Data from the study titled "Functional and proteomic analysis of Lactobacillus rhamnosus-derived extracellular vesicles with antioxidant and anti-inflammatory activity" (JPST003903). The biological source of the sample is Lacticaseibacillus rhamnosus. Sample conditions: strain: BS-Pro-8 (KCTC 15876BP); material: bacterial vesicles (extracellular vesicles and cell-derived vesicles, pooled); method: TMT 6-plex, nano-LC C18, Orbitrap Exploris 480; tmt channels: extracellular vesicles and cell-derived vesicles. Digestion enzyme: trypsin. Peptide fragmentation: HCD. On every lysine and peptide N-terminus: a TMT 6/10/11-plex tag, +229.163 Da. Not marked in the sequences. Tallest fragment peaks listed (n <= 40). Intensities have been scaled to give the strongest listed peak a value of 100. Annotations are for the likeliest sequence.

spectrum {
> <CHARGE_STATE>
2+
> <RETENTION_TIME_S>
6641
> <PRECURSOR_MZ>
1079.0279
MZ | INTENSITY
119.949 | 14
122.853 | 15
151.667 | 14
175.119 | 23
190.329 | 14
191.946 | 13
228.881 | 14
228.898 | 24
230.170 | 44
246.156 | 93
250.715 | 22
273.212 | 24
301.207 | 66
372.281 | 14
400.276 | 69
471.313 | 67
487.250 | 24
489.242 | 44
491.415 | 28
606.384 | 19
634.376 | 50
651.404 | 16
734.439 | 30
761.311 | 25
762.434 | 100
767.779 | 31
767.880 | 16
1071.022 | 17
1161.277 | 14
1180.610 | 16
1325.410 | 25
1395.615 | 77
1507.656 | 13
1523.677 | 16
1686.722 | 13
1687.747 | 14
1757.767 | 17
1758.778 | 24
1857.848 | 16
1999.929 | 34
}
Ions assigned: y1 175.119 | tag ion 230.170 | y2 246.156 | a1 273.212 | b1 301.207 | a2 372.281 | b2 400.276 | b3 471.313 | y4 489.242 | a4 606.384 | b4 634.376 | a5 734.439 | b5 762.434 | b9 1180.610 | y12 1395.615 | y13 1523.677 | y14 1686.722 | y15 1757.767 | y15 isotope 1758.778
Best match: AVAYQPSAYLEMDQDAR
Probability correct: 0.99
PTMs: only the fixed ones
Chemical formula: C91[13C]4H146N23[15N]O31S
Error: +0.1 ppm
Bonds covered: 9 of 16
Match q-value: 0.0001
Precursor neutral mass: 2156.041 Da
Residues whose order the peaks leave open: P6-Y9, L10-D13, Q14-D15